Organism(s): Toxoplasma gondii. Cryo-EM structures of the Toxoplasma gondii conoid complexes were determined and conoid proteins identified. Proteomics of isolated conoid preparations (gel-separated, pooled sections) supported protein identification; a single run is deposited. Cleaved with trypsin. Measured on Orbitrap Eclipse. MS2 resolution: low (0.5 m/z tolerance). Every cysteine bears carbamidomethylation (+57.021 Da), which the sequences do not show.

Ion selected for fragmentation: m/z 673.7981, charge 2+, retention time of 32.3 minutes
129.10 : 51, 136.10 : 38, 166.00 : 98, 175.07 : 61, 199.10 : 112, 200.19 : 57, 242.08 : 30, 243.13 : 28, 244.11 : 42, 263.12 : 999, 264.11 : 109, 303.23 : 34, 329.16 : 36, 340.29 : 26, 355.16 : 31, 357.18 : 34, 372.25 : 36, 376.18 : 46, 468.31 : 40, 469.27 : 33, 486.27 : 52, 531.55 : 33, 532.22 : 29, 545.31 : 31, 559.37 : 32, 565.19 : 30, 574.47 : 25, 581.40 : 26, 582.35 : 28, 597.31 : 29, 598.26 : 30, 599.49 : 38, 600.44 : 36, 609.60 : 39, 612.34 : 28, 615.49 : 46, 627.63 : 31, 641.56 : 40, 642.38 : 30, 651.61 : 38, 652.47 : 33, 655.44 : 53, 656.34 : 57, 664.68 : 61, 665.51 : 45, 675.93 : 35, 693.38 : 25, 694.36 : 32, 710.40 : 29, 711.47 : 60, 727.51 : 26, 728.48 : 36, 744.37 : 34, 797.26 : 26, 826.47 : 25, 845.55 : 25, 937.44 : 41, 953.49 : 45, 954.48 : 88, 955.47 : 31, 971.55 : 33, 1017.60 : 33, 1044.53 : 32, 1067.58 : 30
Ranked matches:
1. QVEENQNELPM[Oxidation] (0.99)
Modified residues: oxidation on M11 | Formula: C54H87N15O23S | Matched intensity: 46% | Bonds covered: 6 of 10 | Source protein: Casein kinase I (Q6QNM1) | Neutral mass: 1345.582 Da | Residues the ladder does not order: Q1-E3, N5-Q6, N7-E8
Matched peaks: 263.12 = y2, 166.00 = y1, 954.48 = b8-NH3, 486.27 = b4, 376.18 = y3, 953.49 = b8-H2O, 468.31 = b4-H2O, 329.16 = a3, 728.48 = b6, 357.18 = b3, 971.55 = b8, 955.47 = b8-NH3 iso1, 710.40 = b6-H2O, 582.35 = b5-H2O, 340.29 = b3-NH3